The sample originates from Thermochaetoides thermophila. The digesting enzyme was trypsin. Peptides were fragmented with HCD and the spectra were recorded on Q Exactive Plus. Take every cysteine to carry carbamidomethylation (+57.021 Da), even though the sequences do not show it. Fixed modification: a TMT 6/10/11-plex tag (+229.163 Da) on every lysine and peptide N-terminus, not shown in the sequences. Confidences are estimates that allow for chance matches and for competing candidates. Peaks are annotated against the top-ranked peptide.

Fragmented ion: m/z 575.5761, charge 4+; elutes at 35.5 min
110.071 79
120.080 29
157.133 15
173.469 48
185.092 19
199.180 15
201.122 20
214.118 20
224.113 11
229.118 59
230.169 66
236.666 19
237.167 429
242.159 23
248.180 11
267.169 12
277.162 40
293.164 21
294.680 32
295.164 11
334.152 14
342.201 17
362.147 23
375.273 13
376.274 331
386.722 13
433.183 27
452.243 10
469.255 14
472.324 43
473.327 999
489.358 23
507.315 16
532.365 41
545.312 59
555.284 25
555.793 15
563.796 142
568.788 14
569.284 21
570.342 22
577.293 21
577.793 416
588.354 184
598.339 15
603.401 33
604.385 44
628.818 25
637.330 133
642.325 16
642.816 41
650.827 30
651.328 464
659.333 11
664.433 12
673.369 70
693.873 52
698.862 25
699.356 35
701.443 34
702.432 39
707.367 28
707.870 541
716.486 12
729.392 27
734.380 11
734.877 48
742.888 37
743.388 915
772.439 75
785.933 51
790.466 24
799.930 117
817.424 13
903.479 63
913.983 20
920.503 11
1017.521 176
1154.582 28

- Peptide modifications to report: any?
  No, none.

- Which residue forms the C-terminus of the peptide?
  Residue: lysine (K).

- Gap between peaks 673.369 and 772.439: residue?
  The gap is 99.070, which matches valine (V), residue mass 99.068.

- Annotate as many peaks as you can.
  376.27 (y1 +K) | 473.33 (y2 +P) | 237.17 (y2(2+)) | 588.35 (y3 +D) | 294.68 (y3(2+)) | 701.44 (y4 +I) | 545.31 (b3 +TVD) | 673.37 (b4 +Q) | 772.44 (b5 +V) | 903.48 (b6 +M) | 1017.52 (b7 +N) | 1154.58 (b8 +H) | 577.79 (b8(2+)) | 651.33 (b9(2+) +F) | 707.87 (b10(2+) +L) | 743.39 (b11(2+) +A) | 799.93 (b12(2+) +I) | 913.98 (b14(2+) +ID) | 570.34 (y3-H2O) | 568.79 (b8-H2O(2+)) | 569.28 (b8-NH3(2+)) | 642.33 (b9-H2O(2+)) | 642.82 (b9-NH3(2+)) | 698.86 (b10-H2O(2+)) | 699.36 (b10-NH3(2+)) | 734.38 (b11-H2O(2+)) | 734.88 (b11-NH3(2+)) | 201.12 (int. ID-CO) | 229.12 (int. ID) | 342.20 (int. IID) | 469.26 (int. HFLA) | 110.07 (immonium H) | 120.08 (immonium F) | 230.17 (intact tag)

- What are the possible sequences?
  TVDQVMNHFLAIIDPK
How sure: confident, 99%

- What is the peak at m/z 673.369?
  The ion b4 gives the peak at m/z 673.369; it corresponds to the first 4 residues (TVDQ), charge 1+.

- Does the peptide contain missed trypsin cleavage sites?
  Count: 0.

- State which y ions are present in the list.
  y1, y2, y3 and y4.

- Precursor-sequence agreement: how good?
  The calculated m/z is 575.5776, so the error is -2.6 ppm.